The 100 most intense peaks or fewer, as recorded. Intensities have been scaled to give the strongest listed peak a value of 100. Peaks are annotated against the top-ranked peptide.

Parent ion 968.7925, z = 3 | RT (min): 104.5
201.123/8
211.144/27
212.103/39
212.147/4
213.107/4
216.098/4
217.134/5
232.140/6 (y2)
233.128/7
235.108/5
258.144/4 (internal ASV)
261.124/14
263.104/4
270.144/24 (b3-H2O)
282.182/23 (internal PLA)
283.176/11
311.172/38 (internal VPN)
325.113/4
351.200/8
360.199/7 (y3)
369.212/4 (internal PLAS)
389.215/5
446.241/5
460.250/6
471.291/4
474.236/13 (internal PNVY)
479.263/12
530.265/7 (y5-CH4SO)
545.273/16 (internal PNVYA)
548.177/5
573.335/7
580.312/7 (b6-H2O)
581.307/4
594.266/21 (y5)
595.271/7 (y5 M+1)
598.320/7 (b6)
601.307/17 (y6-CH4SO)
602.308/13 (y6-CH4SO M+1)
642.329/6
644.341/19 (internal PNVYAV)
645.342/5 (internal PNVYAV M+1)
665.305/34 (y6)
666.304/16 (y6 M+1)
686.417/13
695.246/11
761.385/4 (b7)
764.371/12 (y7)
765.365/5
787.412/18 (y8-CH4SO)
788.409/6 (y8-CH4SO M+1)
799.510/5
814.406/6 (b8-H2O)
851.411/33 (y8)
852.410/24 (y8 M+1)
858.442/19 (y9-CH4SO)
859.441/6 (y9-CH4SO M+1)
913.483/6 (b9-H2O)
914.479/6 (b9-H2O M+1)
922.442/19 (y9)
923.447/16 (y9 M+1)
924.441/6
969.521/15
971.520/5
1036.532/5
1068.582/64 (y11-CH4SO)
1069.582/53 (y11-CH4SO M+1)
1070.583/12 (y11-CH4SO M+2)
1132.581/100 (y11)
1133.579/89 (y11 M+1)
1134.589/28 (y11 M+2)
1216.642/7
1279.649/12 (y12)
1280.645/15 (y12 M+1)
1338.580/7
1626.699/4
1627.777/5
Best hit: TSVPNVYAVGDC(cam)TNFFPLASVASM(ox)QGR
Confidence: very likely
Chemical formula: C126H194N34O41S2; Intensity explained: 75%; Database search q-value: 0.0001; Observed mass: 2903.356 Da

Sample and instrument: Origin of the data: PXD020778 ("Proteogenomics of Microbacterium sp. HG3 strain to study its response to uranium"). This sample is of Microbacterium sp. origin. The sample: strain: HG3. Protease for the digest: trypsin. Instrument | Q Exactive HF.